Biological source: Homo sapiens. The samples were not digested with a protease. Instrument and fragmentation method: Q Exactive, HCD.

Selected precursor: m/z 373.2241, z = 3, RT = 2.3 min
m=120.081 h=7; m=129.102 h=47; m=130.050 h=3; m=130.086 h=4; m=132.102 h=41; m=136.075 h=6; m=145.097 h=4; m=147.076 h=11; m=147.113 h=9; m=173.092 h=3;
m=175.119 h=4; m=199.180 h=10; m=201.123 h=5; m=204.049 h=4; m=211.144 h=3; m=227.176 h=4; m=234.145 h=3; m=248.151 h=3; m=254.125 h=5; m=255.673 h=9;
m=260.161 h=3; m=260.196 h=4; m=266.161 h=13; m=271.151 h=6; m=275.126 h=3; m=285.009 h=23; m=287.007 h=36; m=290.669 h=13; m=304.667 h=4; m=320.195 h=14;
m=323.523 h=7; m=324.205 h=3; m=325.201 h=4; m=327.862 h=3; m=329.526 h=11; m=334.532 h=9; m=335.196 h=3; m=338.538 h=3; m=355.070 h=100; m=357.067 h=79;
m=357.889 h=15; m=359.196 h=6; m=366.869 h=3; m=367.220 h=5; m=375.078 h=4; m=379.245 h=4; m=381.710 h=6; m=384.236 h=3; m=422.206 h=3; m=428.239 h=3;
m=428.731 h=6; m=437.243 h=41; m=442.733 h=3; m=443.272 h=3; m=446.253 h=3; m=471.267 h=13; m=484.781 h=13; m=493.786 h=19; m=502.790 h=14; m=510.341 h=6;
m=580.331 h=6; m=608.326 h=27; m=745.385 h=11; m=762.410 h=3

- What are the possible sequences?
  NRISHHKIL (confidence 99%)

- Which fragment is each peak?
  132.102 [y1]; 227.176 [y2-H2O]; 254.125 [b2-NH3]; 255.673 [y4^2+]; 271.151 [b2]; 304.667 [b5^2+]; 324.205 [y5^2+]; 367.220 [prec-H2O^3+]; 379.245 [int. HKI]; 384.236 [b3]; 428.239 [b7-H2O^2+]; 428.731 [b7-NH3^2+]; 437.243 [b7^2+]; 443.272 [a4]; 471.267 [b4]; 484.781 [b8-H2O^2+]; 493.786 [b8^2+]; 510.341 [y4]; 580.331 [a5]; 608.326 [b5]; 745.385 [b6]

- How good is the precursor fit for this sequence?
  The calculated m/z equals 373.2245; accordingly, the error equals -1.0 ppm.